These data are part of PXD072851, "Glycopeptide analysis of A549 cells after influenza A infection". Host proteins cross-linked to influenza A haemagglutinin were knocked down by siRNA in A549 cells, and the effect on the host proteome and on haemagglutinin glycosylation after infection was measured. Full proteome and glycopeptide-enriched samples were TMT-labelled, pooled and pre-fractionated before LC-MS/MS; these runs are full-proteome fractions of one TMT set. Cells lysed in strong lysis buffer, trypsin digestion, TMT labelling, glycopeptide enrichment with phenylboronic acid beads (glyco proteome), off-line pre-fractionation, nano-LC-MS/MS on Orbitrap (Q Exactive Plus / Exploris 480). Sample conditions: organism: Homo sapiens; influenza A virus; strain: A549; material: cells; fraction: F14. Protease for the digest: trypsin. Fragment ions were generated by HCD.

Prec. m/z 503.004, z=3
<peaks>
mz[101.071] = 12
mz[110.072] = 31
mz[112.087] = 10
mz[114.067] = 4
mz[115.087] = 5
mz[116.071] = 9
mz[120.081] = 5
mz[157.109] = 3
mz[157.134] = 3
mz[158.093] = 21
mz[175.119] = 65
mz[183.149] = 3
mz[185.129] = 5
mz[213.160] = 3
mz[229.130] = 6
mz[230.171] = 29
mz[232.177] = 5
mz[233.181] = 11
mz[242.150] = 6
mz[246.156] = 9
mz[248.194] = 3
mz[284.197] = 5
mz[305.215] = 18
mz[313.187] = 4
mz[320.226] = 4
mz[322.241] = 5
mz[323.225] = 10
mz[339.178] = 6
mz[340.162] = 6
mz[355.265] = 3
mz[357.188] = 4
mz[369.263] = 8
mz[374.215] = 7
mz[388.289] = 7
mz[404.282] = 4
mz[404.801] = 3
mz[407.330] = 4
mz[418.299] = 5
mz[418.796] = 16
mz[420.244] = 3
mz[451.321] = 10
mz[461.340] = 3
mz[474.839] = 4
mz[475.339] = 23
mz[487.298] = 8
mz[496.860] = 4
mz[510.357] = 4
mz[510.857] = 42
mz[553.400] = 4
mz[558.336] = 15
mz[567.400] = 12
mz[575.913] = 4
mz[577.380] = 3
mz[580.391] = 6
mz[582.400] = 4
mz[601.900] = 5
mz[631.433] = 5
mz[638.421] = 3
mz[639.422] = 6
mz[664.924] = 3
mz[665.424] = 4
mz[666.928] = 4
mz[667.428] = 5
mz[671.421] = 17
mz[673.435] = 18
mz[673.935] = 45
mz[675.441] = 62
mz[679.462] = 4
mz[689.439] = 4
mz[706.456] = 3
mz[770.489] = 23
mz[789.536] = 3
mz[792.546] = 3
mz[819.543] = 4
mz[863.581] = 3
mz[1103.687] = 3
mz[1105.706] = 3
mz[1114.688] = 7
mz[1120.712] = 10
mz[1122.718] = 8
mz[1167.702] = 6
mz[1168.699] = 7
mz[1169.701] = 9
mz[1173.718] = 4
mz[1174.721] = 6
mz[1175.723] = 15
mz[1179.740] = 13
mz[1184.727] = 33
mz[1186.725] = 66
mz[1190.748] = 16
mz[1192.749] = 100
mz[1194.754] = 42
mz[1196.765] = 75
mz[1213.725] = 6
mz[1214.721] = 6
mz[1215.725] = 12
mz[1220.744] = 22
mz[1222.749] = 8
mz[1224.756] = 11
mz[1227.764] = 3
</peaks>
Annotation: y1 at 175.119, y2 at 246.156, y3 at 374.215, y4 at 487.298, y5 at 558.336, y6 at 671.421, y7 at 770.489, b1^2 at 369.263, b2^2 at 418.796, b3^2 at 475.339, b4^2 at 510.857, b5^2 at 567.400, b6^2 at 631.433, y1-H2O at 157.109, y1-NH3 at 158.093, y2-NH3 at 229.130, y3-NH3 at 357.188, int(VLA) at 284.197, int(ALQ) at 313.187, immonium Q at 101.071, immonium R-NH3 at 112.087, whole tag at 305.215
Peptide: (+304.21)-K(+304.21)VLALQAR 99%
Modifications: a TMTpro tag on the N-terminus and a TMTpro tag on K1 | Elemental formula: C56[13C]14H125N15[15N]4O16 | Share of listed intensity explained: 27% | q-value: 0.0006 | Protein's organism: Homo sapiens | Residues the ladder does not order: none